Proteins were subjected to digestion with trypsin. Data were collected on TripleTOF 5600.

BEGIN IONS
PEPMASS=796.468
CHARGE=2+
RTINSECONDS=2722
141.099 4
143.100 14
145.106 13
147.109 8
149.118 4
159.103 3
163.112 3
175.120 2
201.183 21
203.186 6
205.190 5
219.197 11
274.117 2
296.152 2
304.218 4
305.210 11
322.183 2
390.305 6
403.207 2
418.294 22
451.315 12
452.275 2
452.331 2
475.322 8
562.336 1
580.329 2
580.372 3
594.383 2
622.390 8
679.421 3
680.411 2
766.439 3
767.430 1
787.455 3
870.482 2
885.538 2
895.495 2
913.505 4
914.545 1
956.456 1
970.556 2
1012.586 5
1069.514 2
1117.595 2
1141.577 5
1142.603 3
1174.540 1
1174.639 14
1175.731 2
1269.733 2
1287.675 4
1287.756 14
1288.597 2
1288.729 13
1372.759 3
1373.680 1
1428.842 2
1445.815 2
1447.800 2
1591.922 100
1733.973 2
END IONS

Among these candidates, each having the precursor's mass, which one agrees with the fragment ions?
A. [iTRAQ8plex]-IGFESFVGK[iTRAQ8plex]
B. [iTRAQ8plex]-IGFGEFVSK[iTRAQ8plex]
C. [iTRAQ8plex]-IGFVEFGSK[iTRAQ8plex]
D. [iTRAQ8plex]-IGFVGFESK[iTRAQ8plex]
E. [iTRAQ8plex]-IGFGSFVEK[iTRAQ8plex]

The answer is E, [iTRAQ8plex]-IGFGSFVEK[iTRAQ8plex].

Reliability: 0.98
Assignments:
y1	451.315
y2	580.372
y6	970.556
y8	1174.639
b1	418.294
b2	475.322
b3	622.390
b4	679.421
b5	766.439
b6	913.505
b7	1012.586
b6-18	895.495
a1	390.305
a3	594.383
precursor-18^2	787.455